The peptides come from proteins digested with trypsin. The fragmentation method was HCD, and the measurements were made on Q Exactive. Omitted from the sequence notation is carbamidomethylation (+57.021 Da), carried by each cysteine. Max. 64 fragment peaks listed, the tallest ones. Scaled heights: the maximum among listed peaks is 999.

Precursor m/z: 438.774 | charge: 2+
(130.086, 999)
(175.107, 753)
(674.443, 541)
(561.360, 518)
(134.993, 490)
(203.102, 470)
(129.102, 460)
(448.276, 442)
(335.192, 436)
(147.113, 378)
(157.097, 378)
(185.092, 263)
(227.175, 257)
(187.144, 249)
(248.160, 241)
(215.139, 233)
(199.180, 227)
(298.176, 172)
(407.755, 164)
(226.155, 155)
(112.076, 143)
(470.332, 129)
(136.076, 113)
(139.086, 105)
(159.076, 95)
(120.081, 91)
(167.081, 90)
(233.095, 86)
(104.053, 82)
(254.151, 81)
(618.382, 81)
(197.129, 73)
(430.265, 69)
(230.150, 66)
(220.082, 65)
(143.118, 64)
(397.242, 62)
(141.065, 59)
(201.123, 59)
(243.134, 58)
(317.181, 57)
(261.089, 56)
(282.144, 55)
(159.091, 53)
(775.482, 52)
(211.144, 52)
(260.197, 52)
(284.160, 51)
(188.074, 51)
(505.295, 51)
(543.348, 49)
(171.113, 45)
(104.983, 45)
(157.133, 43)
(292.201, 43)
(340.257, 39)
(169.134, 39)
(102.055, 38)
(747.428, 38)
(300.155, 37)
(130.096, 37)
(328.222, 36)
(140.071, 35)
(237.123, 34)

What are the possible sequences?
TTILLSTK [0.99]

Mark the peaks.
mz,ion
130.086,y1-NH3
175.107,a2
674.443,y6
561.360,y5
203.102,b2
129.102,y1-H2O
448.276,y4
335.192,y3
147.113,y1
185.092,b2-H2O
227.175,int. IL
187.144,int. TI-CO
248.160,y2
215.139,int. TI
199.180,int. IL-CO
298.176,b3-H2O
197.129,int. TI-H2O
430.265,y4-H2O
230.150,y2-H2O
201.123,int. LS
317.181,y3-H2O
543.348,y5-H2O
340.257,int. ILL
328.222,int. TIL

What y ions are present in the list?
y1, y2, y3, y4, y5 and y6.

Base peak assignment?
The identity of the m/z 130.086 peak is y1-NH3: the last residue (K), charge 1+ after loss of ammonia.

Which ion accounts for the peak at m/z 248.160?
At m/z 248.160: y2, corresponding to the last 2 residues (TK), charge 1+.

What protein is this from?
Complement C4 (LOC106612870, A0A1S3T028), residues 122 to 129.